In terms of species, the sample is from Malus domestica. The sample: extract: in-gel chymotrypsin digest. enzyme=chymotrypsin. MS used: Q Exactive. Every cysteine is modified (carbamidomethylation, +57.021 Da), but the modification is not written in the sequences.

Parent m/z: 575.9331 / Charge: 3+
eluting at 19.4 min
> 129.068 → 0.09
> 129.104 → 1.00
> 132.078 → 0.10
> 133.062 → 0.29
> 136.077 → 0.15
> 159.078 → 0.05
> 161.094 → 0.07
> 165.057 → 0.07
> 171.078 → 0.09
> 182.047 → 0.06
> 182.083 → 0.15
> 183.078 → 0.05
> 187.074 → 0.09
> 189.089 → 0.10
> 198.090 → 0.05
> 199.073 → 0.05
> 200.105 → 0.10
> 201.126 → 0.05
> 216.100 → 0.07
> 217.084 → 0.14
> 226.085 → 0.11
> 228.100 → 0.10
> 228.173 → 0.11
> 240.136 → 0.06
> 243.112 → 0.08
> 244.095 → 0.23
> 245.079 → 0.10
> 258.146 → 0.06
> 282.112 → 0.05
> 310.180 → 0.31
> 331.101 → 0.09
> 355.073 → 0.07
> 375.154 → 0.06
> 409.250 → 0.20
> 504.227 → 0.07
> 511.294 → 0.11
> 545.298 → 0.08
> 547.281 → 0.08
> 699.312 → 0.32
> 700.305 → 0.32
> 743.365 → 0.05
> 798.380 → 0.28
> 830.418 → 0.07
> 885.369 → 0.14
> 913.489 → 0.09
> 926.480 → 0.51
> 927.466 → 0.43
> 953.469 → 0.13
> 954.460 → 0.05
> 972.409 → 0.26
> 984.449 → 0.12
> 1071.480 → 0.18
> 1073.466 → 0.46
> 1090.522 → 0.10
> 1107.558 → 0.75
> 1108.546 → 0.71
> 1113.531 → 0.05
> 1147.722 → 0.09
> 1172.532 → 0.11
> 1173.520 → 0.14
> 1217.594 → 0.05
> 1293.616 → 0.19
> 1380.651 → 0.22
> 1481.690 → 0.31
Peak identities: 182.08: y1; 310.18: y2; 409.25: y3; 1107.56: y9; 1293.62: y11; 1380.65: y12; 1481.69: y13; 244.10: b2; 1090.52: y9-NH3; 226.09: b2-H2O; 699.31: b13-H2O 2+; 216.10: a2; 375.15: int TSGE; 136.08: imm Y
Best hit: N[Deamidated]QTSGEPSERNDVKY picked at isotope +1, 0.60 / NQ[Deamidated]TSGEPSERNDVKY picked at isotope +1, 0.20
Observed mass: 1724.777 Da (M+1 peak)